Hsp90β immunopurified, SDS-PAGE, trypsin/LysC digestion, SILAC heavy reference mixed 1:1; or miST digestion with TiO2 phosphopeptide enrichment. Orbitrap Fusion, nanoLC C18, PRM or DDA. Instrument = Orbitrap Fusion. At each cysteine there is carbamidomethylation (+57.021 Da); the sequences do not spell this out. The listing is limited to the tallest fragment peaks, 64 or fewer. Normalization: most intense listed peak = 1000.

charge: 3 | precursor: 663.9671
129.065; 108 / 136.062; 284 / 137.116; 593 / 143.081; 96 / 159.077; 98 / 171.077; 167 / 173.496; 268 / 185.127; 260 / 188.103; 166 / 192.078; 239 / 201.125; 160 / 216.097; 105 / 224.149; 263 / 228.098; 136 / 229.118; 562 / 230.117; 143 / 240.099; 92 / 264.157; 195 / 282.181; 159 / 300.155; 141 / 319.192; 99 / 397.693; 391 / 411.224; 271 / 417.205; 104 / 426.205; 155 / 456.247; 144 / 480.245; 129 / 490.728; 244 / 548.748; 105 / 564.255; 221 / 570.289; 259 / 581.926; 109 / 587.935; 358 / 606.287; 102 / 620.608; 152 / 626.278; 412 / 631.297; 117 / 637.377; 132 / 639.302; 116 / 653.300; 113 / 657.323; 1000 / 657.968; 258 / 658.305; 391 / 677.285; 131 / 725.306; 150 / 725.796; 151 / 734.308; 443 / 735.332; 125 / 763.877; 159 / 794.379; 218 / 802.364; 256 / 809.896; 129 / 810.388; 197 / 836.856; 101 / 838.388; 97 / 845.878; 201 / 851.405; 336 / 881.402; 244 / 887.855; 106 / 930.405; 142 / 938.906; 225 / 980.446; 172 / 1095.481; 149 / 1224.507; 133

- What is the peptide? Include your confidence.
  IDASK(+8)NEEDEGHSNSSPR(+10) (confidence 99%)

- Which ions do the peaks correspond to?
  y6 at 657.323; b2 at 229.118; y13²⁺ at 734.308; y17³⁺ at 626.278; y7²⁺ at 397.693; p-NH3³⁺ at 658.305; y16³⁺ at 587.935; y8 at 851.405; internal SK(+8) at 224.149; y1 at 185.127; y5 at 570.289; p-H2O³⁺ at 657.968; y14²⁺ at 802.364; y16²⁺ at 881.402; y9²⁺ at 490.728; y17²⁺ at 938.906; y15³⁺ at 564.255; y7 at 794.379; y15²⁺ at 845.878; y9 at 980.446; a2 at 201.125; y2 at 282.181; y8²⁺ at 426.205; y13-NH3²⁺ at 725.796; y13-H2O²⁺ at 725.306; y10 at 1095.481; y4 at 456.247; b2+i at 230.117; y17-NH3²⁺ at 930.405; b3 at 300.155; y11 at 1224.507; y12²⁺ at 677.285; y6-H2O at 639.302; y8-H2O²⁺ at 417.205; internal AS at 159.077